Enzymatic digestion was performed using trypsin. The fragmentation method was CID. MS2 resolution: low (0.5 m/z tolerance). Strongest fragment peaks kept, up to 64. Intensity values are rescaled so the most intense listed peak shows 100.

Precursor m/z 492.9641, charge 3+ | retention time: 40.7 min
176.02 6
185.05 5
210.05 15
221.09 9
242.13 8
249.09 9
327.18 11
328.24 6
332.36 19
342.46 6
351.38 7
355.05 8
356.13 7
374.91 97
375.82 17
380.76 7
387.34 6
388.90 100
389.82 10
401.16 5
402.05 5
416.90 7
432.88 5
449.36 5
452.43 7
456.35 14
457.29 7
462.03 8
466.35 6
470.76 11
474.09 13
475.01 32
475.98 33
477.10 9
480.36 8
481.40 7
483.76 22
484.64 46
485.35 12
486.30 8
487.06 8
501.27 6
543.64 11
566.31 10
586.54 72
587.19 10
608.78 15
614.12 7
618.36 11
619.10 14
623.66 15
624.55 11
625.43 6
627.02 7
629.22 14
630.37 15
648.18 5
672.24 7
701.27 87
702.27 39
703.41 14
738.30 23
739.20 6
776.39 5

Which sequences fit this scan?
IKPINPISIEQPK
Confidence in the match: 0.98

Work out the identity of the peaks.
m/z 242.13: b(2)
m/z 332.36: b(6)(2+)
m/z 351.38: y(6)(2+)
m/z 388.90: b(7)(2+)
m/z 452.43: b(4)
m/z 456.35: y(8)(2+)
m/z 501.27: y(4)
m/z 566.31: b(5)
m/z 618.36: y(11)(2+)
m/z 701.27: y(6)
m/z 702.27: y(6) isotope
m/z 776.39: b(7)

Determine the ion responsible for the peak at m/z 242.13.
It is b(2) at m/z 242.13: the first 2 residues (IK), charge 1+.

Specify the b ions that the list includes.
b2, b4, b5, b6 and b7.

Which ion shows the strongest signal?
The m/z 388.90 peak is b(7)(2+), meaning the first 7 residues (IKPINPI), charge 2+.